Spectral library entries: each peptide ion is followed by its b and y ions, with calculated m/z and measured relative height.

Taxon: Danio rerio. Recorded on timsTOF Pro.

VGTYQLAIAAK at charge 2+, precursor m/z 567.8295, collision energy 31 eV
218.150	20	y2
258.145	31	b3
289.187	100	y3
402.271	70	y4
421.208	29	b4
473.308	29	y5
549.267	33	b5
586.392	66	y6
662.351	21	b6
714.451	7	y7
733.388	31	b7
846.472	24	b8
877.514	63	y8
978.562	18	y9
1035.583	17	y10

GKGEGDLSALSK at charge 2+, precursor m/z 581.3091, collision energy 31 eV
234.145	63	y2
243.145	45	b3
347.229	100	y3
372.188	33	b4
418.266	46	y4
505.298	57	y5
544.236	48	b6
618.382	96	y6
657.320	45	b7
733.409	10	y7
744.352	21	b8
790.430	63	y8
815.389	34	b9
919.473	30	y9
928.473	22	b10
976.495	55	y10
1015.505	25	b11

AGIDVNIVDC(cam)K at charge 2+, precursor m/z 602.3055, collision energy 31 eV
307.143	76	y2
357.177	78	b4
422.170	100	y3
456.245	50	b5
521.239	44	y4
570.288	52	b6
634.323	98	y5
748.366	44	y6
847.434	56	y7
962.461	22	y8
1132.567	72	y10

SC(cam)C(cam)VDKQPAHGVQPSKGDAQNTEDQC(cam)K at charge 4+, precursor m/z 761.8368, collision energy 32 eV
248.070	41	b2
307.143	14	y2
408.101	32	b3
435.202	64	y3
439.678	63	b7++
507.169	23	b4
523.723	38	b9++
550.229	41	y4
592.253	52	b10++
620.763	76	b11++
622.196	48	b5
670.298	24	b12++
679.272	38	y5
697.304	75	y12++
734.327	59	b13++
740.820	43	y13++
750.291	14	b6
780.319	45	y6
789.347	43	y14++
826.369	68	b15++
878.349	30	b7
890.417	11	b16++
894.362	10	y7
902.910	21	y16++
918.928	26	b17++
931.421	100	y17++
999.950	53	y18++
1011.960	44	b19++
1022.421	33	y8
1046.439	28	b9
1083.995	51	y20++
1093.458	31	y9
1248.056	71	b23++

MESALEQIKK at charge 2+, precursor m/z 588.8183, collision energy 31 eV
261.090	56	b2
275.208	40	y2
348.122	68	b3
388.292	44	y3
419.159	24	b4
516.350	49	y4
532.244	8	b5
645.393	46	y5
661.286	36	b6
758.477	44	y6
789.345	13	b7
829.514	34	y7
902.429	15	b8
916.546	100	y8
1045.589	24	y9

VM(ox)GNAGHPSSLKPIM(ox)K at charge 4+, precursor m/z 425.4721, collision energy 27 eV
252.646	26	y4++
294.148	28	y2
304.133	18	b3
342.150	18	b7++
373.236	13	y6++
407.232	20	y3
416.752	13	y7++
418.175	4	b4
460.268	23	y8++
489.213	32	b5
504.285	100	y4
508.794	28	y9++
632.380	17	y5
641.353	24	y12++
683.293	20	b7
726.885	22	y14++
745.464	4	y6
832.496	5	y7
919.528	25	y8
954.410	11	b10
1016.581	9	y9

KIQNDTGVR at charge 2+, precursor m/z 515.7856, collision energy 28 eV
242.186	15	b2
274.187	21	y2
331.209	25	y3
370.245	23	b3
432.257	53	y4
484.288	17	b4
547.283	21	y5
599.315	23	b5
661.326	74	y6
700.362	11	b6
757.384	13	b7
789.385	100	y7
856.452	5	b8
902.469	24	y8

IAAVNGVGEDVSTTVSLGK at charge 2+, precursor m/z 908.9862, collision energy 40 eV
256.166	48	b3
317.218	9	y3
355.234	32	b4
404.250	70	y4
469.277	74	b5
503.319	44	y5
526.298	56	b6
604.366	12	y6
625.367	100	b7
682.388	23	b8
705.414	45	y7
792.446	79	y8
811.431	25	b9
891.515	47	y9
926.458	28	b10
1006.542	44	y10
1025.526	24	b11
1135.584	11	y11
1192.606	74	y12
1213.606	23	b13
1291.674	23	y13
1348.695	25	y14
1413.722	11	b15
1462.738	44	y15

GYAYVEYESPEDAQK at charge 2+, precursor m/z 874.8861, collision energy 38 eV
292.129	49	b3
346.208	44	y3
455.193	26	b4
461.235	31	y4
554.261	59	b5
590.278	19	y5
683.304	19	b6
687.331	60	y6
774.363	100	y7
846.367	13	b7
903.405	42	y8
975.409	8	b8
1062.442	8	b9
1066.469	34	y9
1159.494	18	b10
1195.511	18	y10
1294.580	6	y11
1457.643	25	y12

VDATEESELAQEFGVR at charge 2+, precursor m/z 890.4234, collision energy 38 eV
215.103	60	b2
274.187	57	y2
286.140	52	b3
331.209	100	y3
387.187	68	b4
478.277	71	y4
516.230	26	b5
607.320	27	y5
645.273	47	b6
732.305	47	b7
735.378	34	y6
806.416	86	y7
861.347	42	b8
919.500	19	y8
974.431	8	b9
1045.468	8	b10
1048.542	38	y9
1135.574	15	y10
1173.527	52	b11
1264.617	8	y11
1302.570	8	b12
1393.659	7	y12
1449.638	17	b13

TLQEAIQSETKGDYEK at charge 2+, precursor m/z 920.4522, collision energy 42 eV
215.139	58	b2
276.155	43	y2
343.198	49	b3
439.219	84	y3
472.240	65	b4
543.277	90	b5
554.246	33	y4
611.267	71	y5
656.361	85	b6
739.362	37	y6
784.420	13	b7
840.410	57	y7
871.452	100	b8
969.452	11	y8
1056.484	32	y9
1101.542	28	b10
1184.543	96	y10
1286.659	16	b12
1297.627	29	y11
1368.664	51	y12
1497.707	23	y13
1693.792	14	b15

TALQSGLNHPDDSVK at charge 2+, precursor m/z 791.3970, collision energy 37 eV
286.176	30	b3
333.213	29	y3
414.235	13	b4
448.240	37	y4
501.267	8	b5
558.288	11	b6
563.267	41	y5
660.320	100	y6
671.372	13	b7
785.415	7	b8
797.379	8	y7
911.422	33	y8
922.474	14	b9
1024.506	31	y9
1081.527	8	y10
1134.554	37	b11
1168.559	14	y11
1249.581	18	b12

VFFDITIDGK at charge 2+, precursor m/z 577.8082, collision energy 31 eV
204.134	100	y2
247.144	65	b2
319.161	30	y3
394.213	66	b3
432.245	42	y4
509.239	50	b4
533.293	53	y5
622.324	70	b5
646.377	55	y6
761.404	32	y7
908.472	21	y8
1055.541	19	y9